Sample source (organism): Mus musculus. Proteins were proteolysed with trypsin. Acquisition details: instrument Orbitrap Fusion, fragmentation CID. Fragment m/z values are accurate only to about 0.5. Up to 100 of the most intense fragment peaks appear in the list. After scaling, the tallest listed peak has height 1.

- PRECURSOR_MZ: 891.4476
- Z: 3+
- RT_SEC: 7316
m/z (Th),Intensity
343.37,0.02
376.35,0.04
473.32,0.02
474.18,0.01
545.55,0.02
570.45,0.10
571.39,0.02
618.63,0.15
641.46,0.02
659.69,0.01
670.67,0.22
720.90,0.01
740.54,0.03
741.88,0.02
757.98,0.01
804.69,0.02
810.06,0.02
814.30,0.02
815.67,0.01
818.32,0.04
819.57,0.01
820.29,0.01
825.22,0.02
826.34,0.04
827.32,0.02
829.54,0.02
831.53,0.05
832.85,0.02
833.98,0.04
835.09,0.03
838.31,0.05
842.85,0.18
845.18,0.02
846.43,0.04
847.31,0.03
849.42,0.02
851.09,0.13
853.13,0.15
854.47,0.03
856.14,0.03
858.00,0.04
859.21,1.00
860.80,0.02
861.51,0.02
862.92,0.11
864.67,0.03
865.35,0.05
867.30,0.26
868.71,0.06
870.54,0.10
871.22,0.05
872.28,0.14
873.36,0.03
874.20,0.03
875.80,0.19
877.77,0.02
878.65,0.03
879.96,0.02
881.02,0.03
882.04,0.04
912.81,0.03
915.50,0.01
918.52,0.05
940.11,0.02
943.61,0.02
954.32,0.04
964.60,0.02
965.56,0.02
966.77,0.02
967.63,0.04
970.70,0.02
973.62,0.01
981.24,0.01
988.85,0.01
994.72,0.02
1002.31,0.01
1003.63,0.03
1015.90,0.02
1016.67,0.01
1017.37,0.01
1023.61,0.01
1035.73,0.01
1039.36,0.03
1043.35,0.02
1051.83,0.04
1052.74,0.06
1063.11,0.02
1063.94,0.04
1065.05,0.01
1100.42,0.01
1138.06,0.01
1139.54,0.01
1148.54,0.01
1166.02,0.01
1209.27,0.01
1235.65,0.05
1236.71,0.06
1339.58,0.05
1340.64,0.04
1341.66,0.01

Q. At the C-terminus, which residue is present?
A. Lysine (K).

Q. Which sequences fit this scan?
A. [TMT6plex]-IMAPPERDMS[Phospho]PPEGDVAPPK[TMT6plex]
Certainty: 99%

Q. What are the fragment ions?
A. 376.35 -> y1 | 545.55 -> b3 | 570.45 -> y3 | 571.39 -> y3 isotope | 618.63 -> y10++ | 641.46 -> y4 | 670.67 -> b10-H3PO4++ | 740.54 -> y5 | 859.21 -> precursor-H3PO4+++ | 868.71 -> b6 | 881.02 -> b13++ | 1235.65 -> y10

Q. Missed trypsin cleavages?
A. After R7; 1 in total.